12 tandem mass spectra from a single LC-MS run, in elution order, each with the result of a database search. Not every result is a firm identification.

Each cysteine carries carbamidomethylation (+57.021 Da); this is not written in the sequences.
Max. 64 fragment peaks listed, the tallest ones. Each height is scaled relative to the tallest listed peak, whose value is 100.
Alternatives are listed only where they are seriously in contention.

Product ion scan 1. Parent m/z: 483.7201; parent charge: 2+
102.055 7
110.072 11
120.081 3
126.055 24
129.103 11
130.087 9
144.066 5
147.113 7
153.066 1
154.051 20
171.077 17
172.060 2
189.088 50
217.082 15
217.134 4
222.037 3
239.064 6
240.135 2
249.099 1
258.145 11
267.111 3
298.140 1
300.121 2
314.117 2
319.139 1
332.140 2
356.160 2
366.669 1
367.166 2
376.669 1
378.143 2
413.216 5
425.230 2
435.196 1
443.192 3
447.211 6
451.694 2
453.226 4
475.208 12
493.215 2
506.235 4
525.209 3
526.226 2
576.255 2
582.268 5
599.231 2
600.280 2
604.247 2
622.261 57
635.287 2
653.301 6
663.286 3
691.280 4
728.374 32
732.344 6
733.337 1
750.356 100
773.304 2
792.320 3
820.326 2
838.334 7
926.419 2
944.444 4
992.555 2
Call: SEPFAHEK and a sodium ion in place of a proton (+21.982 Da), position not fixed by the fragments [90%]
Interpreted peaks: {"102.055": "E immonium", "110.072": "H immonium", "120.081": "F immonium", "129.103": "y1-H2O", "130.087": "y1-NH3", "147.113": "y1", "189.088": "a2", "217.082": "b2", "298.140": "y2", "367.166": "y6-NH3^2", "435.196": "y3", "443.192": "b4-H2O", "453.226": "int. PFAH", "475.208": "prec-NH3^2", "506.235": "y4", "604.247": "int. PFAHE[+21.9819]", "635.287": "y5-H2O", "653.301": "y5", "732.344": "y6-H2O", "733.337": "y6-NH3", "750.356": "y6", "820.326": "b7"}

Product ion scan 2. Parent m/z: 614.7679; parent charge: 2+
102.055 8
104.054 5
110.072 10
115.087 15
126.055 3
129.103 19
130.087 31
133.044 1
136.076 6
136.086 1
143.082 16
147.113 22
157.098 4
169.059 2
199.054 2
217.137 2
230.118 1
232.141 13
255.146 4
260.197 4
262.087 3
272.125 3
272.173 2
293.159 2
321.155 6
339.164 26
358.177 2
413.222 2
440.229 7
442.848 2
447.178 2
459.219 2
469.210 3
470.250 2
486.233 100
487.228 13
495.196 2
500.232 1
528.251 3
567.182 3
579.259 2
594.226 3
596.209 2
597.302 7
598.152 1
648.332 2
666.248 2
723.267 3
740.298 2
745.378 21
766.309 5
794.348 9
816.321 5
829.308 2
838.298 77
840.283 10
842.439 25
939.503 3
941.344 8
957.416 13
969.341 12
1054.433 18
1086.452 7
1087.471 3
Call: AAEYHEDMIK and a sodium ion in place of a proton (+21.982 Da), position not fixed by the fragments [90%]
Interpreted peaks: {"102.055": "E immonium", "104.054": "M immonium", "110.072": "H immonium", "115.087": "a2", "129.103": "y1-H2O", "130.087": "y1-NH3", "136.076": "Y immonium", "143.082": "b2", "147.113": "y1", "260.197": "y2", "272.125": "b3", "528.251": "y4", "567.182": "int. YHED[+21.9819]", "579.259": "y9^2", "794.348": "y6", "838.298": "b7", "941.344": "a8", "957.416": "y7", "969.341": "b8", "1086.452": "y8"}

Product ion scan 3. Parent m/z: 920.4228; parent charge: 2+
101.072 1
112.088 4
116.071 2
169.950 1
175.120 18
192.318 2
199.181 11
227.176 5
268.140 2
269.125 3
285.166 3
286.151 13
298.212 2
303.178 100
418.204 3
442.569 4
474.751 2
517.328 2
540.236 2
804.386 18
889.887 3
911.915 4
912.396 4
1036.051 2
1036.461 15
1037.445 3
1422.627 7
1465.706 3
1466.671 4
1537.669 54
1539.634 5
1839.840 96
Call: ILANTQEEDSAVEDQR with a sodium ion in place of a proton (+21.982 Da) (unlocalised) [40%]; else another sequence or form [60%]
Interpreted peaks: {"101.072": "Q immonium", "112.088": "R-NH3 immonium", "175.120": "y1", "199.181": "a2", "227.176": "b2", "285.166": "y2-H2O", "286.151": "y2-NH3", "298.212": "b3", "303.178": "y2", "418.204": "y3", "804.386": "y7", "911.915": "prec-NH3^2", "1036.461": "b9", "1422.627": "b13", "1537.669": "b14", "1839.840": "prec"}

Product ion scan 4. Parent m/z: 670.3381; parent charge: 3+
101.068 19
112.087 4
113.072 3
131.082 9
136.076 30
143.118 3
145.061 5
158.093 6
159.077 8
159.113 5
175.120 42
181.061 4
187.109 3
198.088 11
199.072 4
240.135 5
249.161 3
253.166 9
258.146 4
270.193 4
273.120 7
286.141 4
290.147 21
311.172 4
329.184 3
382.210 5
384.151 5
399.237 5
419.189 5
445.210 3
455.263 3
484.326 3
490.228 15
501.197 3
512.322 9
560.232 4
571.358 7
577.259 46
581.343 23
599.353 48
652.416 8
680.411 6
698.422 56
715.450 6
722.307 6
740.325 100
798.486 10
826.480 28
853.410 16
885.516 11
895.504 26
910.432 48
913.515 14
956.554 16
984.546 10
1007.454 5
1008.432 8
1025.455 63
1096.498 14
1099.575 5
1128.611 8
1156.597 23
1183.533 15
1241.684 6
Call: IRELSVQSAN[+0.9840]GIYSAEDR [99%]
Residues the ladder does not order: I1-R2
Interpreted peaks: {"112.087": "R-NH3 immonium", "131.082": "int. SA-CO", "136.076": "Y immonium", "158.093": "y1-NH3", "159.077": "int. SA", "159.113": "int. SV-CO", "175.120": "y1", "187.109": "int. SV", "253.166": "b2-NH3", "270.193": "b2", "273.120": "y2-NH3", "286.141": "int. N[+0.9840]GI", "290.147": "y2", "382.210": "b3-NH3", "399.237": "b3", "419.189": "y3", "484.326": "a4", "490.228": "y4", "512.322": "b4", "560.232": "y5-NH3", "571.358": "a5", "577.259": "y5", "581.343": "b5-H2O", "599.353": "b5", "680.411": "b6-H2O", "698.422": "b6", "722.307": "y6-H2O", "740.325": "y6", "798.486": "a7", "826.480": "b7", "853.410": "y7", "885.516": "a8", "895.504": "b8-H2O", "910.432": "y8", "913.515": "b8", "956.554": "a9", "984.546": "b9", "1007.454": "y9-H2O", "1008.432": "y9-NH3", "1025.455": "y9", "1096.498": "y10", "1099.575": "b10", "1128.611": "a11", "1156.597": "b11", "1183.533": "y11"}

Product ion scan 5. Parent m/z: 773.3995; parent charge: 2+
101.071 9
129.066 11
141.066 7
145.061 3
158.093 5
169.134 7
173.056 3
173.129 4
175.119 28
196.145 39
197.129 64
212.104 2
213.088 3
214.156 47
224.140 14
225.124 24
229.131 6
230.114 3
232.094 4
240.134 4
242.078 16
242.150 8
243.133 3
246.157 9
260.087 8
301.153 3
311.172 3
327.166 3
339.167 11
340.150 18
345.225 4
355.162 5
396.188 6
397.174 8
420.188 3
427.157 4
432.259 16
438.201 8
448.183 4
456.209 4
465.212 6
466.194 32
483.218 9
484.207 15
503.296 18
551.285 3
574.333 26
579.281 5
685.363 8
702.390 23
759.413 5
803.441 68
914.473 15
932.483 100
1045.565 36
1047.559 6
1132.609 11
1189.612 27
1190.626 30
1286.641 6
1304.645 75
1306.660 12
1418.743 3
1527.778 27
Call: QLN[+0.9840]GSIETQAASVAR [99%]
Residues the ladder does not order: Q1-L2
Interpreted peaks: {"101.071": "a1", "145.061": "int. GS", "158.093": "y1-NH3", "173.056": "int. N[+0.9840]G", "175.119": "y1", "212.104": "int. TQ-H2O", "214.156": "a2", "224.140": "b2-H2O", "225.124": "b2-NH3", "229.131": "y2-NH3", "230.114": "int. TQ", "242.078": "int. N[+0.9840]GS-H2O", "242.150": "b2", "243.133": "int. IE", "246.157": "y2", "260.087": "int. N[+0.9840]GS", "301.153": "int. TQA", "339.167": "b3-H2O", "340.150": "b3-NH3", "345.225": "y3", "396.188": "b4-H2O", "397.174": "b4-NH3", "432.259": "y4", "483.218": "b5-H2O", "484.207": "b5-NH3", "503.296": "y5", "574.333": "y6", "685.363": "y7-NH3", "702.390": "y7", "803.441": "y8", "914.473": "y9-H2O", "932.483": "y9", "1045.565": "y10", "1132.609": "y11", "1189.612": "y12", "1286.641": "y13-H2O", "1304.645": "y13"}

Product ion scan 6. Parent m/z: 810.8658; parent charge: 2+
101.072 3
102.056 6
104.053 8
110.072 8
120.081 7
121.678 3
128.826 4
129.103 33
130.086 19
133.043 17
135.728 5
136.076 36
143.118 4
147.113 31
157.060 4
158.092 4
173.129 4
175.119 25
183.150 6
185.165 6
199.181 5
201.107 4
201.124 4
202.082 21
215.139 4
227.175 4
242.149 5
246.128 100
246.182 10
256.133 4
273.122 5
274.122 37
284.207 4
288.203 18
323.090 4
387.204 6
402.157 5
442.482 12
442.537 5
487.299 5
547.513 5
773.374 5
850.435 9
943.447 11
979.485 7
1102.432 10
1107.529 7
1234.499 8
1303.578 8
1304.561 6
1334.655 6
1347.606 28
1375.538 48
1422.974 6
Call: CILCMPATYAGDVK with a sodium ion in place of a proton (+21.982 Da) (unlocalised) [40%]; else another sequence or form [60%]
Interpreted peaks: {"104.053": "M immonium", "129.103": "y1-H2O", "130.086": "y1-NH3", "133.043": "a1", "136.076": "Y immonium", "147.113": "y1", "199.181": "int. IL-CO", "227.175": "int. IL", "246.128": "a2", "246.182": "y2", "274.122": "b2", "387.204": "b3", "943.447": "y9", "1234.499": "y11", "1347.606": "y12", "1375.538": "b12"}

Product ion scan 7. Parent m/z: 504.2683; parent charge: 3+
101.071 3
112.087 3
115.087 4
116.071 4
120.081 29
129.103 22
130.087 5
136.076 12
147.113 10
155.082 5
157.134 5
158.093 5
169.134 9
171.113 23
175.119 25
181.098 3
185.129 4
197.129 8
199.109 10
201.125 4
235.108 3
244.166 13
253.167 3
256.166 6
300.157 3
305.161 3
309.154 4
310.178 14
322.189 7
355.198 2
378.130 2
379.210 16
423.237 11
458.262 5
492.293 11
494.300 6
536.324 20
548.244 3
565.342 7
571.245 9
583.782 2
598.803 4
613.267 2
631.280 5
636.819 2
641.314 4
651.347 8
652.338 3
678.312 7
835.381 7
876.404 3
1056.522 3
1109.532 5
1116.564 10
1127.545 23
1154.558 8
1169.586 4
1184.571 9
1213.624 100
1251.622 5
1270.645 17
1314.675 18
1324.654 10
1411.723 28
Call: VPTPTGSVVDLTFR and a sodium ion in place of a proton (+21.982 Da), position not fixed by the fragments [90%]
Interpreted peaks: {"112.087": "R-NH3 immonium", "120.081": "F immonium", "158.093": "y1-NH3", "169.134": "a2", "171.113": "int. PT-CO", "175.119": "y1", "181.098": "int. PT-H2O", "197.129": "b2", "199.109": "int. PT", "300.157": "int. TPT", "305.161": "y2-NH3", "322.189": "y2", "423.237": "y3", "536.324": "y4", "598.803": "y11-NH3^2", "1116.564": "y10", "1213.624": "y11", "1314.675": "y12", "1411.723": "y13"}

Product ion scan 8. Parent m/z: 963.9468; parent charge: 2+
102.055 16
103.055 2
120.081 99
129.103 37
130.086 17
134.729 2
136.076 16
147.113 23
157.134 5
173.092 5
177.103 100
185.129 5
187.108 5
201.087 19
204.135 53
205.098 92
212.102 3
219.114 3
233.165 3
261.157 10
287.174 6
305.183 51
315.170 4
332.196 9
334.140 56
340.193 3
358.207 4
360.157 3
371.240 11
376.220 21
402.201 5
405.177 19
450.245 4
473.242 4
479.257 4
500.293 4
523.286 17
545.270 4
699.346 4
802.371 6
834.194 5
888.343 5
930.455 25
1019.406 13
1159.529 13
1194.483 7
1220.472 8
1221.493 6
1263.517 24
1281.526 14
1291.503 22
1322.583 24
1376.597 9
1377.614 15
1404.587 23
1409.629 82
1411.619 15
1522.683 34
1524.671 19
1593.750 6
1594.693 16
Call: GFEALSYNDSNALFATGK and a sodium ion in place of a proton (+21.982 Da), position not fixed by the fragments [90%]
Interpreted peaks: {"102.055": "E immonium", "120.081": "F immonium", "129.103": "y1-H2O", "130.086": "y1-NH3", "136.076": "Y immonium", "147.113": "y1", "157.134": "int. AL-CO", "173.092": "int. AT", "177.103": "a2", "185.129": "int. AL", "187.108": "y2-NH3", "201.087": "int. EA", "204.135": "y2", "205.098": "b2", "219.114": "int. FA", "233.165": "int. LF-CO", "261.157": "int. LF", "287.174": "y3-H2O", "305.183": "y3", "332.196": "int. ALF", "334.140": "b3", "358.207": "y4-H2O", "376.220": "y4", "405.177": "b4", "523.286": "y5", "1019.406": "b9", "1159.529": "y11", "1220.472": "b11", "1263.517": "a12", "1291.503": "b12", "1322.583": "y12", "1404.587": "b13", "1409.629": "y13", "1593.750": "y15"}

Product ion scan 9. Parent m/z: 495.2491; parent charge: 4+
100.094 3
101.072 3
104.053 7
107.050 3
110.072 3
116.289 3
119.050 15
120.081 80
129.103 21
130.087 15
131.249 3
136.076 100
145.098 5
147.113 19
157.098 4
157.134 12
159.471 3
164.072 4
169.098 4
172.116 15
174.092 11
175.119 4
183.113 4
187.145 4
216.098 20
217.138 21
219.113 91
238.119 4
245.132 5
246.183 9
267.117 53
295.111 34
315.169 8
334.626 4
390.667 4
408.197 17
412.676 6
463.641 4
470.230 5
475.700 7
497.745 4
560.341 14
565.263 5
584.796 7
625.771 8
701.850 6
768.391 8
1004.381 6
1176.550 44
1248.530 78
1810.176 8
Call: YMIAPSFTALDAVSQVVK and a calcium ion in place of two protons (+37.947 Da), position not fixed by the fragments [40%]; else another sequence or form [60%]
Interpreted peaks: {"101.072": "Q immonium", "104.053": "M immonium", "120.081": "F immonium", "129.103": "y1-H2O", "130.087": "y1-NH3", "136.076": "Y immonium", "147.113": "y1", "169.098": "int. AP", "216.098": "int. SQ", "217.138": "int. MI-CO", "245.132": "int. MI", "246.183": "y2", "267.117": "a2", "295.111": "b2", "315.169": "int. VSQ", "408.197": "b3", "560.341": "y5", "584.796": "y11^2", "701.850": "y13^2", "1248.530": "b11"}

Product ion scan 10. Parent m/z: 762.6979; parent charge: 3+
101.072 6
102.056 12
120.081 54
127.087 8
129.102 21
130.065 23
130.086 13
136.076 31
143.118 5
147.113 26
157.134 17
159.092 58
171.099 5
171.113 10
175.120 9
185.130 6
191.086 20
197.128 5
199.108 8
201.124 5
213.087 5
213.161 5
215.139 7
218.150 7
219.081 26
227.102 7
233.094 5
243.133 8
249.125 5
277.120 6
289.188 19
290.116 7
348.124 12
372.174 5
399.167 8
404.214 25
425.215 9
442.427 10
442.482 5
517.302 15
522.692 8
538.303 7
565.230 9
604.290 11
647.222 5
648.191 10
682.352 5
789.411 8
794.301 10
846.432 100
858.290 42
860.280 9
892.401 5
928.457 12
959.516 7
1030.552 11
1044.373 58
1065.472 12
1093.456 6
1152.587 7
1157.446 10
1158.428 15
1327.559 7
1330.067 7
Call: M[+15.9949]AEFEPDWIVAIGGGSALDAAK with a sodium ion in place of a proton (+21.982 Da); the site is not settled [90%]
Interpreted peaks: {"102.056": "E immonium", "120.081": "F immonium", "129.102": "y1-H2O", "130.086": "y1-NH3", "143.118": "int. VA-CO", "147.113": "y1", "157.134": "int. AI-CO", "159.092": "W immonium", "171.113": "int. VA", "185.130": "int. AI", "191.086": "a2", "201.124": "y2-NH3", "213.087": "int. PD", "213.161": "int. IV", "218.150": "y2", "219.081": "b2", "249.125": "int. EF-CO", "277.120": "int. EF", "289.188": "y3", "348.124": "b3", "399.167": "int. PDW", "404.214": "y4", "517.302": "y5", "682.352": "int. PDWIVA", "789.411": "y9", "794.301": "b7-CH4SO", "846.432": "y10", "858.290": "b7", "959.516": "y11", "1030.552": "y12", "1044.373": "b8", "1093.456": "b9-CH4SO", "1157.446": "b9", "1327.559": "b11"}

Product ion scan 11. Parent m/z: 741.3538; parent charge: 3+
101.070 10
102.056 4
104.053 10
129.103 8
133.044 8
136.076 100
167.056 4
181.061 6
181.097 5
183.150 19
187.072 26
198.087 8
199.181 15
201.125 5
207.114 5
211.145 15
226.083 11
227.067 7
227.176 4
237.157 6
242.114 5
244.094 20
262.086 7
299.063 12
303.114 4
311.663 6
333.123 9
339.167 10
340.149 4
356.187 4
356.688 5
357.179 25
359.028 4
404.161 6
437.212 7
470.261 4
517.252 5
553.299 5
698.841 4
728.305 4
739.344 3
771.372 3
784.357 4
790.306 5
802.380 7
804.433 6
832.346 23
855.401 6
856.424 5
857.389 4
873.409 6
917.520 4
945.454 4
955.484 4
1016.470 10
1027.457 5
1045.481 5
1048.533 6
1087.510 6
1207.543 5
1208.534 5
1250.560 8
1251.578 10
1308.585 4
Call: QDLITCAAVYAALPTMYIEG + a sodium ion in place of a proton (+21.982 Da) (site open) [90%]
Interpreted peaks: {"101.070": "a1", "104.053": "M immonium", "133.044": "C(cam) immonium", "136.076": "Y immonium", "183.150": "int. LP-CO", "199.181": "int. LI-CO", "211.145": "int. LP", "226.083": "b2-H2O", "227.067": "y2", "227.176": "int. LI", "244.094": "b2", "262.086": "int. TC", "303.114": "int. CAA", "333.123": "int. TCA", "339.167": "b3-H2O", "340.149": "y3", "357.179": "b3", "404.161": "int. TCAA", "470.261": "b4", "553.299": "b5-H2O", "784.357": "b7-H2O", "802.380": "b7", "832.346": "y7", "855.401": "b8-H2O", "873.409": "b8", "945.454": "y8", "1016.470": "y9", "1087.510": "y10", "1250.560": "y11"}

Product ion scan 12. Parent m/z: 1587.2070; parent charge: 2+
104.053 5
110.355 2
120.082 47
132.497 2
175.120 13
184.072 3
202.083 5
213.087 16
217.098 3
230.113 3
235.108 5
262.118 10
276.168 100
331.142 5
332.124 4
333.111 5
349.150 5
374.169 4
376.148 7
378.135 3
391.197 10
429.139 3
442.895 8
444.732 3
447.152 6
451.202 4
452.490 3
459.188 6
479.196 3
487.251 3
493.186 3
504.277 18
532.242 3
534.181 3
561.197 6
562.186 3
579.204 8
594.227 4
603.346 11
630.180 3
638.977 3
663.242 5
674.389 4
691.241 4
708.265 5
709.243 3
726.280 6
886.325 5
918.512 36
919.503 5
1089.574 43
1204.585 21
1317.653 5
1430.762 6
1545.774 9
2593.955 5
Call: DDFNSFMPDYTMYDLIDGNPFAVLDTR via the M+1 peak [98%]
Residues the ladder does not order: D1-F3, N4-S5, M7-Y13, G18-N19, P20-F21
Interpreted peaks: {"104.053": "M immonium", "120.082": "F immonium", "175.120": "y1", "184.072": "int. NS-H2O", "202.083": "int. NS", "213.087": "int. PD", "217.098": "int. SF-H2O", "235.108": "int. SF", "262.118": "int. FN", "276.168": "y2", "331.142": "int. FNS-H2O", "349.150": "int. FNS", "374.169": "y3-NH3", "378.135": "b3", "391.197": "y3", "487.251": "y4-NH3", "504.277": "y4", "561.197": "b5-H2O", "562.186": "b5-NH3", "579.204": "b5", "603.346": "y5", "674.389": "y6", "708.265": "b6-H2O", "709.243": "b6-NH3", "726.280": "b6", "918.512": "y8", "1089.574": "y10", "1204.585": "y11", "1430.762": "y13", "1545.774": "y14"}

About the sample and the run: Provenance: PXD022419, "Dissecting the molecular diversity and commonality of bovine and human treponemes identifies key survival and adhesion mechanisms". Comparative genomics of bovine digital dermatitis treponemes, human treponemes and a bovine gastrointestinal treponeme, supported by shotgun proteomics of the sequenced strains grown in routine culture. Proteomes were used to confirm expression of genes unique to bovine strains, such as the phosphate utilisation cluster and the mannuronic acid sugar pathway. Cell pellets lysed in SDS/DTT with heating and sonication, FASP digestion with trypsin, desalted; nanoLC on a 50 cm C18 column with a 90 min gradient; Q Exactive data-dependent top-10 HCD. Enzyme: trypsin. Instrument used: Q Exactive.